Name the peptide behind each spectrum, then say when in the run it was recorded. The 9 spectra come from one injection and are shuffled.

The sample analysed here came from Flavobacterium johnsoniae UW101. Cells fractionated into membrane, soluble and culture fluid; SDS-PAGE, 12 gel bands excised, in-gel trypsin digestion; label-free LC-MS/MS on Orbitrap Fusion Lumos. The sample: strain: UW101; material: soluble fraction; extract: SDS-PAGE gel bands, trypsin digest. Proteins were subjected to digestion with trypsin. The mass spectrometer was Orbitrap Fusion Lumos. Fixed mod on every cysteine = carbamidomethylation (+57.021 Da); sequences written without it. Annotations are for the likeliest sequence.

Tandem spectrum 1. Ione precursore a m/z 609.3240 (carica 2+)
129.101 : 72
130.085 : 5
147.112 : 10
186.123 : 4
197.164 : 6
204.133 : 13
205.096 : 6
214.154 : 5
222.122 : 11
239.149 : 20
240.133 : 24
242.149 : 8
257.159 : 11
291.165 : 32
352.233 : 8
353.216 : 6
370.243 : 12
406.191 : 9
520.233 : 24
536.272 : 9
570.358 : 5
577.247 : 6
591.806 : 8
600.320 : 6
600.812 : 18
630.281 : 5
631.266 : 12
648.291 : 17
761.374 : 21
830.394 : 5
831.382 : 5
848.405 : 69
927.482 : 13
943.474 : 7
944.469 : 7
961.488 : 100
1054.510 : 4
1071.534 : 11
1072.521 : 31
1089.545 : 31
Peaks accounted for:
y1+	147.112
y2+	204.133
y3+	291.165
y4+	406.191
y5+	520.233
y6+	648.291
y7+	761.374
y8+	848.405
y9+	961.488
y10+	1089.545
b2+	257.159
b3+	370.243
b5+	570.358
b8+	927.482
b10+	1071.534
b10++	536.272
y1-H2O+	129.101
y1-NH3+	130.085
y2-H2O+	186.123
y6-H2O+	630.281
y6-NH3+	631.266
y8-H2O+	830.394
y8-NH3+	831.382
y9-H2O+	943.474
y9-NH3+	944.469
y10-NH3+	1072.521
b2-H2O+	239.149
b2-NH3+	240.133
b3-H2O+	352.233
b3-NH3+	353.216
b10-NH3+	1054.510
parent-H2O++	600.320
parent-NH3++	600.812
internal QL-CO	214.154
internal QL	242.149
Interpretation: KQLSLQNDSGK
Est. probability: 99%
Eluted at 19.8 min

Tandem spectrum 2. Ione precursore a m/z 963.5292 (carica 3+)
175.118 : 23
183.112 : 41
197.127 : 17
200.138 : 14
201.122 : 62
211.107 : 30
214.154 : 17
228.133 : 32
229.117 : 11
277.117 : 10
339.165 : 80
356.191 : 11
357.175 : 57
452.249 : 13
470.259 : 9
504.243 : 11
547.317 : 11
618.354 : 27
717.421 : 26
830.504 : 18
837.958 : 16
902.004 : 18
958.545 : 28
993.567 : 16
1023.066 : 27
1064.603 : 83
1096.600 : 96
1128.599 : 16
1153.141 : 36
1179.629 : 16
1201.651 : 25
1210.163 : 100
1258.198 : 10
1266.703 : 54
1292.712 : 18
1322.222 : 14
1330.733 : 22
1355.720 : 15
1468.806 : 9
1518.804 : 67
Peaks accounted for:
y1+	175.118
y5+	547.317
y6+	618.354
y7+	717.421
y8+	830.504
y9+	993.567
y10+	1064.603
y11+	1179.629
y12+	1292.712
y14+	1518.804
y15++	837.958
y16++	902.004
y17++	958.545
y18++	1023.066
y19++	1096.600
y20++	1153.141
y21++	1210.163
y22++	1266.703
y23++	1330.733
b2+	229.117
b3+	357.175
b4+	470.259
b23++	1322.222
y21-NH3++	1201.651
y22-NH3++	1258.198
b2-H2O+	211.107
b3-H2O+	339.165
b4-H2O+	452.249
a2+	201.122
internal VQ-CO	200.138
internal VQ	228.133
internal FE	277.117
internal QIN	356.191
internal NIFE	504.243
Interpretation: EVQINIFEIKRPELDAYLVATSIAR
Est. probability: 99%
Eluted at 42.9 min

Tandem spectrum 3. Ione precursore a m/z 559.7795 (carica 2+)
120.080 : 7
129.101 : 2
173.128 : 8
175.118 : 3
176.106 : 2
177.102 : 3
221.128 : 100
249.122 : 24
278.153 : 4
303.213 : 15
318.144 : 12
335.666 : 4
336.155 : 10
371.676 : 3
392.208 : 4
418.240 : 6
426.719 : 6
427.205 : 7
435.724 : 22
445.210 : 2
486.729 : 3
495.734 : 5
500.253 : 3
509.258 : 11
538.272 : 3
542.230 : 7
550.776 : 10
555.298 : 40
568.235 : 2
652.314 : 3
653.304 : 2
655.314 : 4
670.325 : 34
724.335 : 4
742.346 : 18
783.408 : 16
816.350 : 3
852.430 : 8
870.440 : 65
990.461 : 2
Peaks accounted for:
y2+	303.213
y3+	418.240
y4+	555.298
y4++	278.153
y5+	670.325
y5++	335.666
y6+	783.408
y6++	392.208
y7+	870.440
y7++	435.724
y8++	509.258
b2+	249.122
b3+	336.155
b7+	816.350
b8++	486.729
y1-H2O+	129.101
y4-NH3+	538.272
y5-H2O+	652.314
y5-NH3+	653.304
y7-H2O+	852.430
y7-H2O++	426.719
y8-H2O++	500.253
b3-H2O+	318.144
a2+	221.128
parent-H2O++	550.776
imm F	120.080
Interpretation: TFSIDHDRK
Est. probability: 99%
Eluted at 19.9 min

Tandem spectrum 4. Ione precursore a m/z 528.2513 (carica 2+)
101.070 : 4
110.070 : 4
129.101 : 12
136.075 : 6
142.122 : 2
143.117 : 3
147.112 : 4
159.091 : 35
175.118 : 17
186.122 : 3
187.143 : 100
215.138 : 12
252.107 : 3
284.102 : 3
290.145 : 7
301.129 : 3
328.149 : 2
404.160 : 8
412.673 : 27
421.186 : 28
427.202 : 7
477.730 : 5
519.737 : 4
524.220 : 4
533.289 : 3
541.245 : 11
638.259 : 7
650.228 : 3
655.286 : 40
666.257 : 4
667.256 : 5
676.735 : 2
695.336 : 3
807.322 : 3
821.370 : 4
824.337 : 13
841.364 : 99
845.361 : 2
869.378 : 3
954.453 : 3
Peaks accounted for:
y1+	175.118
y2+	290.145
y3+	427.202
y4+	541.245
y5+	655.286
y5++	328.149
y6+	841.364
y6++	421.186
y7+	954.453
y7++	477.730
b2+	215.138
y4-NH3+	524.220
y5-NH3+	638.259
y6-NH3+	824.337
y6-NH3++	412.673
a2+	187.143
parent-NH3++	519.737
internal NH	252.107
internal WN	301.129
imm H	110.070
imm W	159.091
Interpretation: TIWNNHDR
Est. probability: 99%
Eluted at 21.0 min

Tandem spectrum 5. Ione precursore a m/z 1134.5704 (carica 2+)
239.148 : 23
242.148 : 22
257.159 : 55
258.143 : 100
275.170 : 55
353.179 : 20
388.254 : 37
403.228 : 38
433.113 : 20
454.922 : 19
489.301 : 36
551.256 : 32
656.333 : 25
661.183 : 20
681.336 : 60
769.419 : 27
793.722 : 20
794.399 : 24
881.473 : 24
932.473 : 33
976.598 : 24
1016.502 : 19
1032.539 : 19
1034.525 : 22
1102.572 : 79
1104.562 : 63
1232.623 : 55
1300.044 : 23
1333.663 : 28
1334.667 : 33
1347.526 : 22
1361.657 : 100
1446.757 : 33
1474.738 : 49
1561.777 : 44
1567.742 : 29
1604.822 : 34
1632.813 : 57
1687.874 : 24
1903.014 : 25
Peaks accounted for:
y2+	275.170
y3+	388.254
y4+	489.301
y7+	794.399
b6+	656.333
b7+	769.419
b8+	932.473
b10+	1104.562
b11+	1232.623
b12+	1361.657
b12++	681.336
b13+	1474.738
b14+	1561.777
b15+	1632.813
y2-H2O+	257.159
y2-NH3+	258.143
b9-NH3+	1016.502
a12+	1333.663
a13+	1446.757
a15+	1604.822
parent-CH4SO++	1102.572
internal LQ	242.148
a12+ isotope	1334.667
Interpretation: VDIDGRLYTAQELSAM[Oxidation]TLQK
Est. probability: 99%
Eluted at 34.9 min

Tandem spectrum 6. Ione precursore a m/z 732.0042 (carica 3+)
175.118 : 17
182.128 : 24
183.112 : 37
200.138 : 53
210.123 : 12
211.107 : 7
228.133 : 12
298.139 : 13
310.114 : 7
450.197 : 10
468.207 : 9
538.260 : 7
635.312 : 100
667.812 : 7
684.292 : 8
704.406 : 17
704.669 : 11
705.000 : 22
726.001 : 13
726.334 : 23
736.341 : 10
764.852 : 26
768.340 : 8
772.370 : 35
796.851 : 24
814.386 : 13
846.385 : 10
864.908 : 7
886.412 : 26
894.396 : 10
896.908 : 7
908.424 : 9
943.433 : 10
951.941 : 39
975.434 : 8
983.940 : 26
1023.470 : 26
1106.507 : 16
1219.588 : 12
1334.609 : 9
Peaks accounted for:
y1+	175.118
y4+	538.260
y5+	635.312
y6+	772.370
y7+	886.412
y8+	1023.470
y12++	768.340
y13++	796.851
y14++	846.385
y15++	896.908
y17++	983.940
b2+	228.133
y9-CH4SO+	1106.507
y10-CH4SO+	1219.588
y11-CH4SO+	1334.609
y12-CH4SO++	736.341
y13-CH4SO++	764.852
y14-CH4SO++	814.386
y15-CH4SO++	864.908
y17-CH4SO++	951.941
y17-NH3++	975.434
b2-H2O+	210.123
b2-NH3+	211.107
b3-NH3+	298.139
b9-NH3+	894.396
a2+	200.138
parent-H2O+++	726.001
parent-NH3+++	726.334
internal GHD	310.114
Interpretation: QVSSTVGHDLM[Oxidation]HNHPYAER
Est. probability: 99%
Eluted at 21.5 min

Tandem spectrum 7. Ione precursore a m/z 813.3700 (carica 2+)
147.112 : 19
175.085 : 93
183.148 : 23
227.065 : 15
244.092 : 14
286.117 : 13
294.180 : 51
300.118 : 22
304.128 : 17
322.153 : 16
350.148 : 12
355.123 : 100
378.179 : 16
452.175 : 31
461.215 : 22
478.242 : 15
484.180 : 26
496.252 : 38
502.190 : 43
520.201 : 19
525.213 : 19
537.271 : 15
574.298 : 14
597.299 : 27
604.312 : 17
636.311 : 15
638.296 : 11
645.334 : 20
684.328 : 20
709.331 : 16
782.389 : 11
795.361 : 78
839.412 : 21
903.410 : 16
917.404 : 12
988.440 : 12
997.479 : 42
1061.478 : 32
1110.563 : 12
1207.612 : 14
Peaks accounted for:
y1+	147.112
y3+	378.179
y4+	525.213
y5+	638.296
y6+	709.331
y8+	903.410
y10+	1061.478
y12++	636.311
b2+	227.065
b3+	355.123
b4+	452.175
b9+	917.404
b10+	988.440
y4-CH4SO+	461.215
y5-CH4SO+	574.298
y6-CH4SO+	645.334
y7-CH4SO+	782.389
y8-CH4SO+	839.412
y10-CH4SO+	997.479
y11-CH4SO+	1110.563
y12-CH4SO+	1207.612
y12-CH4SO++	604.312
Interpretation: [Gln->pyro-Glu]-QDQPLGTGHAIM[Oxidation]CAK
Est. probability: 99%
Eluted at 26.4 min

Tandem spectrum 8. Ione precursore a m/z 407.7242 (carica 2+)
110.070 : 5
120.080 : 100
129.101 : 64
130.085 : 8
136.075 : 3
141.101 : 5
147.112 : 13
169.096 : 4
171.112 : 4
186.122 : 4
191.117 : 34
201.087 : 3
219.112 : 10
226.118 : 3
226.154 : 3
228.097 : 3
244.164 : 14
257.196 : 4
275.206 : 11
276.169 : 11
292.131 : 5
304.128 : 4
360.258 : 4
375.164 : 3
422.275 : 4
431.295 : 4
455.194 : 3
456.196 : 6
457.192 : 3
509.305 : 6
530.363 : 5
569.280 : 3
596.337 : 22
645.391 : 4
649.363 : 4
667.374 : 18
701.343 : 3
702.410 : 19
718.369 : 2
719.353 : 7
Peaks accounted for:
y1+	147.112
y2+	275.206
y3+	422.275
y4+	509.305
y5+	596.337
y6+	667.374
b2+	219.112
y1-H2O+	129.101
y1-NH3+	130.085
y2-H2O+	257.196
y6-H2O+	649.363
b4-H2O+	375.164
a2+	191.117
internal FK	276.169
imm F	120.080
Interpretation: FASSFKK
Est. probability: 99%
Eluted at 20.0 min

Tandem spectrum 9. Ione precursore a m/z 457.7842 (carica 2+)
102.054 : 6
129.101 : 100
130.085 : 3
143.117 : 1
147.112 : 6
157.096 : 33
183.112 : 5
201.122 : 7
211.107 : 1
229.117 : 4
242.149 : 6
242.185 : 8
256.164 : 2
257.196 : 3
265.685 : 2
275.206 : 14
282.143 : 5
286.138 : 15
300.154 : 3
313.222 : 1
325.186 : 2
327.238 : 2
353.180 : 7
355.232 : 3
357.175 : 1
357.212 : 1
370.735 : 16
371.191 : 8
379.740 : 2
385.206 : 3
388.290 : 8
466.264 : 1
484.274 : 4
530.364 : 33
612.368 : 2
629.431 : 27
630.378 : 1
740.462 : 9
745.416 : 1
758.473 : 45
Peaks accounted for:
y1+	147.112
y2+	275.206
y3+	388.290
y5+	530.364
y5++	265.685
y6+	629.431
y7+	758.473
y7++	379.740
b2+	157.096
b3+	286.138
b4+	385.206
y1-NH3+	130.085
y2-H2O+	257.196
y7-H2O+	740.462
y7-H2O++	370.735
a2+	129.101
a4+	357.212
internal VE-CO	201.122
internal VE-H2O	211.107
internal VE	229.117
internal VAA	242.149
internal LK	242.185
internal AAL	256.164
internal EVA-H2O	282.143
internal EVA	300.154
internal ALK	313.222
internal VAAL	355.232
internal EVAA	371.191
imm E	102.054
Interpretation: GVEVAALKK
Est. probability: 99%
Eluted at 22.1 min